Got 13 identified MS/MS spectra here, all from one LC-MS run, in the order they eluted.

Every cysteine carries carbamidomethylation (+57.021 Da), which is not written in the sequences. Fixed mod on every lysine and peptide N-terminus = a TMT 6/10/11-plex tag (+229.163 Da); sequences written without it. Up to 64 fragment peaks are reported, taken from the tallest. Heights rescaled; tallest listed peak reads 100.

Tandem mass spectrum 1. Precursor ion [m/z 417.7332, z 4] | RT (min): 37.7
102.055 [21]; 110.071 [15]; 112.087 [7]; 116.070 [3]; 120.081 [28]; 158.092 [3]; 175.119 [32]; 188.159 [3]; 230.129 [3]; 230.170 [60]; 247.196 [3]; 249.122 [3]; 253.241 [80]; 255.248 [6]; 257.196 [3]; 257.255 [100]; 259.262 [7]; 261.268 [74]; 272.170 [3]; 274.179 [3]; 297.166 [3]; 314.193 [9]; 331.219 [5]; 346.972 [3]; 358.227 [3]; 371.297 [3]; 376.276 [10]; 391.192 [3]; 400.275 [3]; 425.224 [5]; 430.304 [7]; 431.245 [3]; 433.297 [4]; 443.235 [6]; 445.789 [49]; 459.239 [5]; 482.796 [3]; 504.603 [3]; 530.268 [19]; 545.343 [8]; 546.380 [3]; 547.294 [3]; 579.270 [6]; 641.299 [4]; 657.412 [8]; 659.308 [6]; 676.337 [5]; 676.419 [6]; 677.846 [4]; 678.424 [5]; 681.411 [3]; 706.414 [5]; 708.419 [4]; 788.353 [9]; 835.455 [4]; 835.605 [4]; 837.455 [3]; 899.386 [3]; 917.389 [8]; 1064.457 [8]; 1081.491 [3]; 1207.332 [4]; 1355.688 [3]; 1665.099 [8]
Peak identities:
- 175.119: y1 +R
- 331.219: y2 +R
- 547.294: y4 +SE
- 676.337: y5 +E
- 1081.491: y8 +FEE
- 158.092: y1-NH3
- 314.193: y2-NH3
- 443.235: y3-NH3
- 530.268: y4-NH3
- 659.308: y5-NH3
- 788.353: y6-NH3
- 917.389: y7-NH3
- 1064.457: y8-NH3
- 102.055: immonium E
- 112.087: immonium R-NH3
- 120.081: immonium F
- 230.170: whole tag
Proposed sequence: KFEEESERR (99%)
Theoretical neutral mass: 1666.9044 Da
Order taken from the database: F2-E4, S6-E7

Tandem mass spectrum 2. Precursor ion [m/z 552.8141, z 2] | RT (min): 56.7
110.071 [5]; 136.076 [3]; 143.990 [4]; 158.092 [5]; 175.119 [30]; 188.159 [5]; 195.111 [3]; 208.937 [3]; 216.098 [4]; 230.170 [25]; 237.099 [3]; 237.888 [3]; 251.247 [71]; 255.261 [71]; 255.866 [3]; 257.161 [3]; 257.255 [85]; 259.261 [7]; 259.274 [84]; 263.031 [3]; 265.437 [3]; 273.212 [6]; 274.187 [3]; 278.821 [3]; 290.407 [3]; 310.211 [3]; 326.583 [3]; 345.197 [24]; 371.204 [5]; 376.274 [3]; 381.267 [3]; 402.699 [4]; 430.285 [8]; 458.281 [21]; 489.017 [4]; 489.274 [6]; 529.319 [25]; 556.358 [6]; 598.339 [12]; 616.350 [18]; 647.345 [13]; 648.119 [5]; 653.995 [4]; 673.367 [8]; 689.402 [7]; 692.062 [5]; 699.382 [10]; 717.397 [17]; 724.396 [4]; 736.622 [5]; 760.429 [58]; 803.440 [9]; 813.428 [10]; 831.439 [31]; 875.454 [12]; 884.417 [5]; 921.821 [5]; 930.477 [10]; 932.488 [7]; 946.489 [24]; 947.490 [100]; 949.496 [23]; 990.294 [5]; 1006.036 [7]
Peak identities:
- 175.119: y1 +R
- 274.187: y2 +V
- 489.274: y4 +TN
- 647.345: y6 +AS
- 760.429: y7 +L
- 345.197: b1 +D
- 458.281: b2 +L
- 529.319: b3 +A
- 616.350: b4 +S
- 717.397: b5 +T
- 831.439: b6 +N
- 158.092: y1-NH3
- 257.161: y2-NH3
- 371.204: y3-NH3
- 598.339: b4-H2O
- 699.382: b5-H2O
- 813.428: b6-H2O
- 430.285: a2
- 689.402: a5
- 803.440: a6
- 230.170: whole tag
Proposed sequence: DLASTNVR (99%)
Theoretical neutral mass: 1103.6138 Da
Source protein: Ribosome-binding protein 1 (MGAL_10B058790, A0A8B6CZE9)
Order taken from the database: none

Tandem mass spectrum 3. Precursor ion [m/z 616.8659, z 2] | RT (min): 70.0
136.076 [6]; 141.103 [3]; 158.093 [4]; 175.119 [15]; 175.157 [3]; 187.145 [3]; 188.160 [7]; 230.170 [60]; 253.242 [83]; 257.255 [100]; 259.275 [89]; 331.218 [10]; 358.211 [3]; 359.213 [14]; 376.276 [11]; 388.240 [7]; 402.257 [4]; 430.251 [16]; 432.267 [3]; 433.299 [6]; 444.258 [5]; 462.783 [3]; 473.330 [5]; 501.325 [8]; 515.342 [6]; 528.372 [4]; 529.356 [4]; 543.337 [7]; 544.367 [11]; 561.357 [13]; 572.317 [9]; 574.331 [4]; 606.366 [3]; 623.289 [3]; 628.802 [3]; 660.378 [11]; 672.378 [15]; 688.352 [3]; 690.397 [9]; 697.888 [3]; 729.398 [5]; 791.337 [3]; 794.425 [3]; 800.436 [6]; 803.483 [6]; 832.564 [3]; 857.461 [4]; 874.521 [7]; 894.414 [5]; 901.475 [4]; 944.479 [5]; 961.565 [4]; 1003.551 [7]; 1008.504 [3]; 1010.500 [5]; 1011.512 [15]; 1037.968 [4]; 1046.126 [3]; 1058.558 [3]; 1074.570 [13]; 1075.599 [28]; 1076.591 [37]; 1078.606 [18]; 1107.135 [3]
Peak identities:
- 376.276: y1 +K
- 433.299: y2 +G
- 561.357: y4 +GA
- 690.397: y5 +E
- 803.483: y6 +L
- 874.521: y7 +A
- 359.213: b1 +E
- 430.251: b2 +A
- 543.337: b3 +L
- 672.378: b4 +E
- 729.398: b5 +G
- 800.436: b6 +A
- 857.461: b7 +G
- 331.218: a1
- 402.257: a2
- 515.342: a3
- 230.170: whole tag
Proposed sequence: EALEGAGK (99%)
Theoretical neutral mass: 1231.7178 Da
Source protein: ATP-binding cassette, subfamily B (MDR/TAP), member 1 (MGAL_10B000800, A0A8B6DW57)
Order taken from the database: none

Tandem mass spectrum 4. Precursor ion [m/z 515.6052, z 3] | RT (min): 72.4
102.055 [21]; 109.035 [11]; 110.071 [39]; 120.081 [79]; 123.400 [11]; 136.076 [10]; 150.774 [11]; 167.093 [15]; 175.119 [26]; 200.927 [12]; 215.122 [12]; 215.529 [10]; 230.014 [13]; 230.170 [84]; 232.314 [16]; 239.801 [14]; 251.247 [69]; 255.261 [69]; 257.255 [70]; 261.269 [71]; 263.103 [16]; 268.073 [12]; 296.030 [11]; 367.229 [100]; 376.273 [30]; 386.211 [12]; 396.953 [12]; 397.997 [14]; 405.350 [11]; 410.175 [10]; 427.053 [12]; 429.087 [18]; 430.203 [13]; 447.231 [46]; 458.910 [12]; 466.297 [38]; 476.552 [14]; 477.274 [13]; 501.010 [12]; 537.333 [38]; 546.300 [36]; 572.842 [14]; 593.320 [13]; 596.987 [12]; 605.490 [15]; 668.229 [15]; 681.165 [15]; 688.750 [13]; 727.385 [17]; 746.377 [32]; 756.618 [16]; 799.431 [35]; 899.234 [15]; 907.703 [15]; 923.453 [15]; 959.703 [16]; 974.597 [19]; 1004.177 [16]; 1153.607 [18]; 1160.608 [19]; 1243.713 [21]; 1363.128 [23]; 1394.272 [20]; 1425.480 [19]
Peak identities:
- 175.119: y1 +R
- 447.231: y4 +SAN
- 546.300: y5 +V
- 746.377: y7 +AE
- 367.229: b1 +H
- 466.297: b2 +V
- 537.333: b3 +A
- 799.431: b5 +FD
- 430.203: y4-NH3
- 102.055: immonium E
- 110.071: immonium H
- 120.081: immonium F
- 230.170: whole tag
Proposed sequence: HVAFDAEVSANR (99%)
Theoretical neutral mass: 1543.7946 Da
Source protein: Spectrin beta (MGAL_10B013997, A0A8B6ERW8)
Order taken from the database: F4-D5, A6-E7, S9-N11

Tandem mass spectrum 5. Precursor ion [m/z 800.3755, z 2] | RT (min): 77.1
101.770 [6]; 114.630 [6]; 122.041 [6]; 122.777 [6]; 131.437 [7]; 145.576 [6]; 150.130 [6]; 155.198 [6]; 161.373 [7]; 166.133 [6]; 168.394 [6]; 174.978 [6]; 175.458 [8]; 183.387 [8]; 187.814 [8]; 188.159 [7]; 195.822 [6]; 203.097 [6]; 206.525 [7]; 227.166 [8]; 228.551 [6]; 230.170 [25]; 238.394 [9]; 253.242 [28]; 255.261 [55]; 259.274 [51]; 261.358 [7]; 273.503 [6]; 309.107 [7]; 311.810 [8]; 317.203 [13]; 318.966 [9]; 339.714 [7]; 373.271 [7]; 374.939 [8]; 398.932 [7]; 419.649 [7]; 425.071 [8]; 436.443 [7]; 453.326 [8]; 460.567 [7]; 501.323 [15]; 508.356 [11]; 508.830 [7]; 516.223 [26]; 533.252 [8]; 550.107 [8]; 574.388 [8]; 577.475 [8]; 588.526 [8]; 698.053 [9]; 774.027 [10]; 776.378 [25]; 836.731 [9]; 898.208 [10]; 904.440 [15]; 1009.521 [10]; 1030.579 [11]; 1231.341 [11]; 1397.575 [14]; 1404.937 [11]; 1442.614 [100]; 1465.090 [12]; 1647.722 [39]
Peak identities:
- 533.252: y4
- 317.203: b1 +S
- 501.323: b3 +AL
- 776.378: b5 +CD
- 904.440: b6 +Q
- 516.223: y4-NH3
- 230.170: whole tag
Proposed sequence: SALCDQYPTCR (90%)
Theoretical neutral mass: 1598.7384 Da
Source protein: Uncharacterized protein (MGAL_10B031612, A0A8B6EJW0)
Order taken from the database: A2-L3, C4-D5, P8-R11

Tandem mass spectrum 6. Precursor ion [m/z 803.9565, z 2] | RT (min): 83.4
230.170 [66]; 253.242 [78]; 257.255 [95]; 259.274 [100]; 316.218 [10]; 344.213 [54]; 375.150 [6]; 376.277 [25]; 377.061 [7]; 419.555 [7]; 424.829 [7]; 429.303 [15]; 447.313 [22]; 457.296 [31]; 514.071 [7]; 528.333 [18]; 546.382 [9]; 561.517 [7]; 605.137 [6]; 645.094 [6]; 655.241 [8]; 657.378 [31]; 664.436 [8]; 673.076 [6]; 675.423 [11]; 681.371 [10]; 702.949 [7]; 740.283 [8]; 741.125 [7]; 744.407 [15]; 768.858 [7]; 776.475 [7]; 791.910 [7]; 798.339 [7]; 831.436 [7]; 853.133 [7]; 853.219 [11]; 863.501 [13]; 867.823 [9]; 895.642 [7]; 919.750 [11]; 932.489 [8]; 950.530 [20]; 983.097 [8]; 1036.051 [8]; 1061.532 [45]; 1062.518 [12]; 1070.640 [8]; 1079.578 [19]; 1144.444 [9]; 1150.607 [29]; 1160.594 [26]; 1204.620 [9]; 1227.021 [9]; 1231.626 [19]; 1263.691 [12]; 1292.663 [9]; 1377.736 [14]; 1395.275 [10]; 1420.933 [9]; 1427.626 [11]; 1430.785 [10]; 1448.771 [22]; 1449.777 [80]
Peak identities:
- 376.277: y1 +K
- 447.313: y2 +A
- 546.382: y3 +V
- 675.423: y4 +E
- 776.475: y5 +T
- 863.501: y6 +S
- 950.530: y7 +S
- 1079.578: y8 +E
- 1150.607: y9 +A
- 1263.691: y10 +I
- 344.213: b1 +N
- 457.296: b2 +I
- 528.333: b3 +A
- 657.378: b4 +E
- 744.407: b5 +S
- 831.436: b6 +S
- 932.489: b7 +T
- 1061.532: b8 +E
- 1160.594: b9 +V
- 1231.626: b10 +A
- 316.218: a1
- 429.303: a2
- 375.150: internal AESS
- 230.170: whole tag
Proposed sequence: NIAESSTEVAK (99%)
Theoretical neutral mass: 1605.8979 Da
Order taken from the database: none

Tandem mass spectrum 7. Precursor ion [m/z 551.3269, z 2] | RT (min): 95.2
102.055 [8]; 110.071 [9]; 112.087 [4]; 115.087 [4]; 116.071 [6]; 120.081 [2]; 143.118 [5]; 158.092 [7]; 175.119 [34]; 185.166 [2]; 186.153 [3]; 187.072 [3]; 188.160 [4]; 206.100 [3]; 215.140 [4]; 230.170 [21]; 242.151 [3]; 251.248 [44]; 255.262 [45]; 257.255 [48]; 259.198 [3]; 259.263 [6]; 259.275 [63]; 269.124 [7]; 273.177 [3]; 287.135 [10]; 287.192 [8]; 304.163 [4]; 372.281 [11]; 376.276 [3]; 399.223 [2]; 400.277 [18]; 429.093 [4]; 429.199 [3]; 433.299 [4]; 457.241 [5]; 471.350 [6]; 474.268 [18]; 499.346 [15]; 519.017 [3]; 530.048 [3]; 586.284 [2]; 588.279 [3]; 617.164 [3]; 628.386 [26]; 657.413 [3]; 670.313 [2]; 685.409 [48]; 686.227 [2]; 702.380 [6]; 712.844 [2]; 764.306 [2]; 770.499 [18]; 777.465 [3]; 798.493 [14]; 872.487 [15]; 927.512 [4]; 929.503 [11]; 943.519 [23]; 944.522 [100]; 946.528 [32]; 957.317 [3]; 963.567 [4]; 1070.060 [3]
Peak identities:
- 175.119: y1 +R
- 304.163: y2 +E
- 474.268: y4 +GL
- 702.380: y6 +VE
- 287.192: b1 +G
- 400.277: b2 +L
- 499.346: b3 +V
- 628.386: b4 +E
- 685.409: b5 +G
- 798.493: b6 +L
- 158.092: y1-NH3
- 287.135: y2-NH3
- 457.241: y4-NH3
- 586.284: y5-NH3
- 259.198: a1
- 372.281: a2
- 471.350: a3
- 657.413: a5
- 770.499: a6
- 399.223: internal LVEG
- 429.199: internal EGLE
- 102.055: immonium E
- 112.087: immonium R-NH3
- 230.170: whole tag
Proposed sequence: GLVEGLER (99%)
Theoretical neutral mass: 1100.6393 Da
Source protein: Katanin p60 ATPase-containing subunit A1 (MGAL_10B073171, A0A8B6DI49)
Order taken from the database: none

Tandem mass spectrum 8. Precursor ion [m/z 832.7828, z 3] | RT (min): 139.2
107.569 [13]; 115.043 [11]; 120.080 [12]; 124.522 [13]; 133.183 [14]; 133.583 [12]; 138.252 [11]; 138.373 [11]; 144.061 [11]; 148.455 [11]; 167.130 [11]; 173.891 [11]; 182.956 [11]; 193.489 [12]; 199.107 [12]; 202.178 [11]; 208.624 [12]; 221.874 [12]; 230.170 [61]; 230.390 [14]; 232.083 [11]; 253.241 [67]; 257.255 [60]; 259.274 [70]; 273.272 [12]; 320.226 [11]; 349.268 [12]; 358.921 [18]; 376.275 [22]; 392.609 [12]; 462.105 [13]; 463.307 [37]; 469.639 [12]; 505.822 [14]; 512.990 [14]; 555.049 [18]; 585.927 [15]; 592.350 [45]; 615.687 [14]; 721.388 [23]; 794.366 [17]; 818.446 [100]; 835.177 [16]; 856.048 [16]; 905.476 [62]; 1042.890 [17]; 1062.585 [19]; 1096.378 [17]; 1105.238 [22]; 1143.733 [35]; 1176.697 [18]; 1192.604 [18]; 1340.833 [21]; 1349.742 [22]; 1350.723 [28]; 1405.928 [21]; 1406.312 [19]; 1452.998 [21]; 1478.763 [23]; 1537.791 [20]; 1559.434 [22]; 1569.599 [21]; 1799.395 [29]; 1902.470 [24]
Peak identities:
- 376.275: y1 +K
- 463.307: y2 +S
- 592.350: y3 +E
- 721.388: y4 +E
- 818.446: y5 +P
- 905.476: y6 +S
- 1349.742: b7
- 1478.763: b8 +E
- 120.080: immonium F
- 230.170: whole tag
Proposed sequence: KLEEEFDELSPEESK (99%)
Theoretical neutral mass: 2495.3252 Da
Source protein: Reticulocalbin-3 (MGAL_10B027368, A0A8B6F3F2)
Order taken from the database: K1-D7

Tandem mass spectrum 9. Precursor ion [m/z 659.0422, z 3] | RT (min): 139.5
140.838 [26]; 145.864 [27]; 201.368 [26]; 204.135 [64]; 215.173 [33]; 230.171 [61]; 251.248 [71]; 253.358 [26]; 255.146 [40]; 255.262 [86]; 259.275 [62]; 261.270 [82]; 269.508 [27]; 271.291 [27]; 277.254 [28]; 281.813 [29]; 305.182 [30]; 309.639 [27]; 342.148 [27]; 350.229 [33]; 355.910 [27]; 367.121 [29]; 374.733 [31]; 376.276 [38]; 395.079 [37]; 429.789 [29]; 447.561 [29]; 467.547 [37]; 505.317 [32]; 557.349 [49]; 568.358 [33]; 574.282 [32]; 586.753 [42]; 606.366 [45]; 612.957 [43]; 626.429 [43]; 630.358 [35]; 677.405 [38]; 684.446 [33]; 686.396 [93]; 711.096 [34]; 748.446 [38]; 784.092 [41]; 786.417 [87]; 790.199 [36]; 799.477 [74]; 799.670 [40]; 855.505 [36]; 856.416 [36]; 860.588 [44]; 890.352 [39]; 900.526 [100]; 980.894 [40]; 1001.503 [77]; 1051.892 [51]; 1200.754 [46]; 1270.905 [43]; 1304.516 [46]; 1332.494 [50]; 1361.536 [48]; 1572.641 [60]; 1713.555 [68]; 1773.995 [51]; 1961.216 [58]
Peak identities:
- 376.276: y1 +K
- 505.317: y2 +E
- 606.366: y3 +T
- 677.405: y4 +A
- 748.446: y5 +A
- 786.417: b5
- 1001.503: b7 +SQ
- 856.416: b6-NH3
- 230.171: whole tag
Proposed sequence: EEGIQSQLIAATEK (90%)
Theoretical neutral mass: 1974.1039 Da
Source protein: Proline iminopeptidase (MGAL_10B006652, A0A8B6FIV8)
Order taken from the database: E1-Q5, S6-Q7

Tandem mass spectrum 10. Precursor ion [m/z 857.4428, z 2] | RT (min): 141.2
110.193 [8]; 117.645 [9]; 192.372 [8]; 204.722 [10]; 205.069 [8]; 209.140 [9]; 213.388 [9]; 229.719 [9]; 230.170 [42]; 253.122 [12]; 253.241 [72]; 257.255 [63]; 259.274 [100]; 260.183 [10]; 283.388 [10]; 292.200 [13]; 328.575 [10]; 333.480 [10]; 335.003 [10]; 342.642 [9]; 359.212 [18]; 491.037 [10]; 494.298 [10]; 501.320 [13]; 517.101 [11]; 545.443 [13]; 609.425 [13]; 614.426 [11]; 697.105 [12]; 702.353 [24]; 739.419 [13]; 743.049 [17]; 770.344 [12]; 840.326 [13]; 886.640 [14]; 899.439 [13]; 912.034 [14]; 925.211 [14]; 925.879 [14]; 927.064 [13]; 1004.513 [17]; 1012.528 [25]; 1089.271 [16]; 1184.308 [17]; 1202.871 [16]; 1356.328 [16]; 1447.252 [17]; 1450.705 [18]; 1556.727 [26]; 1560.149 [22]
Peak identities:
- 739.419: y4
- 899.439: y5 +C
- 1012.528: y6 +L
- 359.212: b1 +E
- 702.353: b4 +IDD
- 230.170: whole tag
Proposed sequence: EIDDLCSFEK (90%)
Theoretical neutral mass: 1712.8697 Da
Source protein: Sulfotransferase domain-containing protein (MGAL_10B033806, A0A8B6EHG3)
Order taken from the database: I2-D4, S7-K10

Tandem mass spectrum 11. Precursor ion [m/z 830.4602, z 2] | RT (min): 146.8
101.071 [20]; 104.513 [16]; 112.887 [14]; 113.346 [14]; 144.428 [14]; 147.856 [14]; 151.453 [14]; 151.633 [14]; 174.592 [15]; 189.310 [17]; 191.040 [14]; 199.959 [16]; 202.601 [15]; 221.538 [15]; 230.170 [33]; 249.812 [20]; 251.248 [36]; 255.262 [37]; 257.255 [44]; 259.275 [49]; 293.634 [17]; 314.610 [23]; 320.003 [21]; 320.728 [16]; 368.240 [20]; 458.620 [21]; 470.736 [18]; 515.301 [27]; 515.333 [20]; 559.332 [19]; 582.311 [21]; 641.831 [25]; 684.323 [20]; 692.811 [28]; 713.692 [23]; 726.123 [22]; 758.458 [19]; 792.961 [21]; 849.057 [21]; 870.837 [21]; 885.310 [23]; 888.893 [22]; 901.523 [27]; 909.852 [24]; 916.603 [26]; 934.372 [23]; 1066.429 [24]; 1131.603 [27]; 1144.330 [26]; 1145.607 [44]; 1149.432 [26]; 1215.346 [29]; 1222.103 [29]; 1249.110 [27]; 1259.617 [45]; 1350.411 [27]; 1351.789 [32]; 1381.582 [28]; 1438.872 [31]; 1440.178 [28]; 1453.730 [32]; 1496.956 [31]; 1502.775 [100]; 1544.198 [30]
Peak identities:
- 515.333: y4
- 515.301: b3 +GLD
- 901.523: b7
- 1145.607: b9 +ED
- 1259.617: b10 +N
- 230.170: whole tag
Proposed sequence: GLDALTTEDNLIR (90%)
Theoretical neutral mass: 1658.9042 Da
Source protein: RNA-binding protein 5/10 (MGAL_10B075441, A0A8B6HH10)
Order taken from the database: G1-D3, A4-T7, E8-D9, L11-R13

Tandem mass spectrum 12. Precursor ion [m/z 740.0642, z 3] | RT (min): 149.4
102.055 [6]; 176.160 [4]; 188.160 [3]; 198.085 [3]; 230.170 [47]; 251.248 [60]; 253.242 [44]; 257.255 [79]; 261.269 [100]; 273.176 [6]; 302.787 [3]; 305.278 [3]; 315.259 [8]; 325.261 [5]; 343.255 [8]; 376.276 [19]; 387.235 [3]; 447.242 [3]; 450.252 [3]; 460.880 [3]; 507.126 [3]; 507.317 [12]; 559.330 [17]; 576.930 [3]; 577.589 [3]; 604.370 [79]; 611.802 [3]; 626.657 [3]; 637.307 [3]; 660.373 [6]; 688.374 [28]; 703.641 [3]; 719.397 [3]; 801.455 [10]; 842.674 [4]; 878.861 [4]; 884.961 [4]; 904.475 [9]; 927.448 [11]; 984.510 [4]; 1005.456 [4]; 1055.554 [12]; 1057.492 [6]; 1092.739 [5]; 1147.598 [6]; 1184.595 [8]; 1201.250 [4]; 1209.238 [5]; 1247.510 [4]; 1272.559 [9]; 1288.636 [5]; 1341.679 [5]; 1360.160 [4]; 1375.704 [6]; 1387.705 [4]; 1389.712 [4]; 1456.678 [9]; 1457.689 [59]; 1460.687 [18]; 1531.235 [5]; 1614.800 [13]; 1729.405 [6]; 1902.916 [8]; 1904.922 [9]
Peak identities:
- 376.276: y1 +K
- 507.317: y2 +M
- 604.370: y3 +P
- 719.397: y4 +D
- 904.475: y6 +AN
- 343.255: b1 +L
- 559.330: b3 +TD
- 688.374: b4 +E
- 801.455: b5 +I
- 1055.554: b7-NH3
- 1184.595: b8-NH3
- 315.259: a1
- 660.373: a4
- 102.055: immonium E
- 230.170: whole tag
Proposed sequence: LTDEIRDEIANDPMK (99%)
Theoretical neutral mass: 2217.1717 Da
Order taken from the database: T2-D3, R6-I9, A10-N11

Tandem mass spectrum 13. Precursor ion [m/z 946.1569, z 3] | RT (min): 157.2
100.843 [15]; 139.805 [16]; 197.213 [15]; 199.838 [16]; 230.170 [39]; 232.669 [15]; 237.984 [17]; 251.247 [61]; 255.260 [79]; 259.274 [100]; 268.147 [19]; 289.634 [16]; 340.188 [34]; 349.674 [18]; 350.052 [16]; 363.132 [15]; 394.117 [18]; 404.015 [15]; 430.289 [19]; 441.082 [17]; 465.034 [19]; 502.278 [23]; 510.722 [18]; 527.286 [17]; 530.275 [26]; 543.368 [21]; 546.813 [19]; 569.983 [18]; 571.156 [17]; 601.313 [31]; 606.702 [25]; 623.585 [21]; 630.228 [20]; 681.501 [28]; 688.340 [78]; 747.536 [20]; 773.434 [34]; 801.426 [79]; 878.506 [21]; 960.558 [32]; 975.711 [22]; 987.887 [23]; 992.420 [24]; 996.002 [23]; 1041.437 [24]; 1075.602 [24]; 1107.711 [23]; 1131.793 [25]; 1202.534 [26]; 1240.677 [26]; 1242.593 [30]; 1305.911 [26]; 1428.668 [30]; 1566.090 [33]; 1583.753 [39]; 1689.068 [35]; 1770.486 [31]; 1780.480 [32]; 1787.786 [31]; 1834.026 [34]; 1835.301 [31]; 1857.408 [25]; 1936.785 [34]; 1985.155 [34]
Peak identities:
- 960.558: y6
- 1075.602: y7 +D
- 1583.753: y11
- 530.275: b3 +GNE
- 601.313: b4 +A
- 688.340: b5 +S
- 801.426: b6 +L
- 502.278: a3
- 773.434: a6
- 230.170: whole tag
Proposed sequence: GNEASLPLELCSNFDADEIKR (90%)
Theoretical neutral mass: 2835.4479 Da
Source protein: Serine/threonine-protein phosphatase 2B regulatory subunit (MGAL_10B032960, A0A8B6FG56)
Order taken from the database: G1-E3, P7-L10, C11-F14, A16-R21

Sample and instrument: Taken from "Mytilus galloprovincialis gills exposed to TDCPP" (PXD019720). Species sampled: Mytilus galloprovincialis. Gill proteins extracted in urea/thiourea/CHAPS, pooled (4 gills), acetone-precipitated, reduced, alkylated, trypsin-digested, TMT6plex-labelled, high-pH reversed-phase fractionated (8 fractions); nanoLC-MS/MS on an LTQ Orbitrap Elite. Conditions of this sample: run type: fraction series; material: gills; mixed conditions: control, solvent control (acetone) and TDCPP 10 µg/L at 7 and 28 days; extract: high pH reversed-phase peptide fraction; fraction: fraction 3. Peptides were generated by digestion with trypsin. Analysis was carried out on LTQ Orbitrap Elite.